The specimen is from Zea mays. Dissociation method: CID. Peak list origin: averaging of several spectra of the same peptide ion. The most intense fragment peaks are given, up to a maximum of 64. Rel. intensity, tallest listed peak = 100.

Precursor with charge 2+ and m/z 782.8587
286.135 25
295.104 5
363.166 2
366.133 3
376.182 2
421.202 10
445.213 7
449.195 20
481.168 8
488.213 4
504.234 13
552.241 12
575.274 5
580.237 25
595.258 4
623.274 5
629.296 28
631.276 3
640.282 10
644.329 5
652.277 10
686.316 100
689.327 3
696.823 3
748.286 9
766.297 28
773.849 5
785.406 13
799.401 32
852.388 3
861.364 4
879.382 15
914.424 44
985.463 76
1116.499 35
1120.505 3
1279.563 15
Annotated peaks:
y4: 445.213
y6: 629.296
y7: 686.316
y8: 799.401
y9: 914.424
y10: 985.463
y11: 1116.499
y12: 1279.563
y12++: 640.282
y13++: 696.823
b3: 286.135
b4: 449.195
b5: 580.237
b7: 766.297
b8: 879.382
y12-H2O++: 631.276
b7-H2O: 748.286
b8-H2O: 861.364
a4: 421.202
a5: 552.241
p-H2O++: 773.849
YM internal: 295.104
YMAD internal: 481.168
Possible sequences:
- N(+0.98)GIYMADIGPSFAAH (99%)
Formula: C70H101N17O22S; Calculated monoisotopic mass: 1563.7028 Da; Bonds covered: 9 of 14; Order not fixed by the main ion series: N1-G2, P10-S11, F12-H15